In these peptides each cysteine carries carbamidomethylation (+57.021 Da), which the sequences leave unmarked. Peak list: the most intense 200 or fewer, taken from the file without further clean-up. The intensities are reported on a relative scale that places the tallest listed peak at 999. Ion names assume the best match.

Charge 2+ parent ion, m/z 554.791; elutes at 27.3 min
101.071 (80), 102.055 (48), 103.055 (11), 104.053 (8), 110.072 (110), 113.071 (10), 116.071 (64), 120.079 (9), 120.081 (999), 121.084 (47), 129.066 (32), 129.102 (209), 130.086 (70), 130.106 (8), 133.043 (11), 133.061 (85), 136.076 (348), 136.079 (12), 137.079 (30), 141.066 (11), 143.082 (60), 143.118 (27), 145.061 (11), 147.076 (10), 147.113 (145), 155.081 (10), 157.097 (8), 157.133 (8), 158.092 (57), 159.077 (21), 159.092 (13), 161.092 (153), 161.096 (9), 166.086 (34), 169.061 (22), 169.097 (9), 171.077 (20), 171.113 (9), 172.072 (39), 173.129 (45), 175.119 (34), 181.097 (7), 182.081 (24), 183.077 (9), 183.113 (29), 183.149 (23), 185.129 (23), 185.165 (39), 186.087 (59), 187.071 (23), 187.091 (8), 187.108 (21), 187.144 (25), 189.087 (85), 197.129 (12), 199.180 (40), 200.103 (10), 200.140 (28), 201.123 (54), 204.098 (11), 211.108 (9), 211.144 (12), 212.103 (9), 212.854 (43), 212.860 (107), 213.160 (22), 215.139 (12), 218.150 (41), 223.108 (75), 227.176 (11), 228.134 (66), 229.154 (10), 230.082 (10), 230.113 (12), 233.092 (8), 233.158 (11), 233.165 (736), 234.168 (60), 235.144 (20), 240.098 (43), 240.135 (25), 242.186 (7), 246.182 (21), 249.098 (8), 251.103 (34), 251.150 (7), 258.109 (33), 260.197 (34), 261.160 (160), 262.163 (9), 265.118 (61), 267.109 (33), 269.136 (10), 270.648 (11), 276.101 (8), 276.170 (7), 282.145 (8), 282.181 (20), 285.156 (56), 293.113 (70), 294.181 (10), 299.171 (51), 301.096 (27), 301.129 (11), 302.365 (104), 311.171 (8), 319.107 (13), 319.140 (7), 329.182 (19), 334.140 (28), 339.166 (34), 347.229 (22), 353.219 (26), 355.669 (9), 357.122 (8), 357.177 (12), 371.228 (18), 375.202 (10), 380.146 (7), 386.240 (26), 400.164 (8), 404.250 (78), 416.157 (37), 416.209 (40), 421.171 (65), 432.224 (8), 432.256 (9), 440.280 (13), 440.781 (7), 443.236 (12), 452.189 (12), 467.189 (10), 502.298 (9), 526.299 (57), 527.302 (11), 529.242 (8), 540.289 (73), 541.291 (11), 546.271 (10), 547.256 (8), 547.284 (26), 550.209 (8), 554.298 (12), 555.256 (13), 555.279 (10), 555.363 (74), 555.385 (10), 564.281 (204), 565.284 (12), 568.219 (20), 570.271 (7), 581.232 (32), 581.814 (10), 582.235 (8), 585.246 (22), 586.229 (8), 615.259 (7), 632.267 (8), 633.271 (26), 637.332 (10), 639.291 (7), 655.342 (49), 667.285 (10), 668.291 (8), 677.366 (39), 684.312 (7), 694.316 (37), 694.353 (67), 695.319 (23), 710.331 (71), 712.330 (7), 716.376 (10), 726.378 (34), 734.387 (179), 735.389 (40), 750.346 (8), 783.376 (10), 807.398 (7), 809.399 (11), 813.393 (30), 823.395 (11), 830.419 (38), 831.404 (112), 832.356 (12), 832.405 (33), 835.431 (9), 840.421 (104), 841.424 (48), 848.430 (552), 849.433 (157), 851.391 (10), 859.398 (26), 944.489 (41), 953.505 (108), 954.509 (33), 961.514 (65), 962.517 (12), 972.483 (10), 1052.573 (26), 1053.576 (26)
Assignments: 120.081 -> Imm-F | 121.084 -> Imm-F isotope | 129.102 -> y1-18 | 130.086 -> y1-17 | 130.106 -> y1-18 isotope | 133.043 -> Imm-C(cam) | 141.066 -> internal GT-18 | 143.118 -> internal GI-28 | 147.113 -> y1 | 159.077 -> internal GT | 171.113 -> internal GI | 172.072 -> internal NG | 173.129 -> internal TV-28 | 183.113 -> internal TV-18 | 200.140 -> internal LN-28 | 201.123 -> internal TV | 228.134 -> internal LN | 229.154 -> y2-17 | 233.165 -> a2 | 234.168 -> a2 isotope | 246.182 -> y2 | 261.160 -> b2 | 262.163 -> b2 isotope | 285.156 -> internal LNG | 301.096 -> internal CGT-18 | 319.107 -> internal CGT | 347.229 -> y3 | 375.202 -> b3 | 386.240 -> y4-18 | 404.250 -> y4 | 416.209 -> y8-17^2+ | 432.224 -> b4 | 547.256 -> y5-17 | 564.281 -> y5 | 565.284 -> y5 isotope | 677.366 -> y6 | 716.376 -> y7-18 | 734.387 -> y7 | 735.389 -> y7 isotope | 830.419 -> y8-18 | 831.404 -> y8-17 | 832.405 -> y8-17 isotope | 848.430 -> y8 | 849.433 -> y8 isotope | 944.489 -> y9-17 | 961.514 -> y9 | 962.517 -> y9 isotope
Candidate peptides:
* FLNGICGTVK, good
Elemental formula: C49H81N13O14S; Calculated monoisotopic mass: 1107.5747 Da; Explained intensity: 51%; Cleavages seen: 9 of 9; Neutral mass: 1107.567 Da; Termini: one end was not made by the enzyme

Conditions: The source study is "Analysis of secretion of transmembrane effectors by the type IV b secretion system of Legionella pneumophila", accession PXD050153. Sampled organism(s): Legionella pneumophila. Enzyme: trypsin. Data were collected with HCD fragmentation on Q Exactive.